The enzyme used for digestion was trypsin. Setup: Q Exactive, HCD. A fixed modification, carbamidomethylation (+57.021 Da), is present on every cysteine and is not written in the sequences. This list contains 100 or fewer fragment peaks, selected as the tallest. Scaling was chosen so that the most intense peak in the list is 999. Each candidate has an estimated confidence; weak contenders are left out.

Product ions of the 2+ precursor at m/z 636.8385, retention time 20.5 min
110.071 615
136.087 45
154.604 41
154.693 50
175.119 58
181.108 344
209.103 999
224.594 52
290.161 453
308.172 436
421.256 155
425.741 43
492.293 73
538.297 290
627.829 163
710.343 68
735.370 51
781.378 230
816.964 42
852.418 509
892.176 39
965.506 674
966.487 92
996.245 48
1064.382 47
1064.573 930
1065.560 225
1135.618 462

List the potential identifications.
1. HAVLAAGDLYSR 0.99

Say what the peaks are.
b2 209.10, y10 1064.57, y9 965.51, Imm-H 110.07, y8 852.42, y11 1135.62, b3-H2O 290.16, b3 308.17, a2 181.11, y4 538.30, y7 781.38, precursor-H2O²⁺ 627.83, b4 421.26, b5 492.29, y6 710.34, y1 175.12, b8 735.37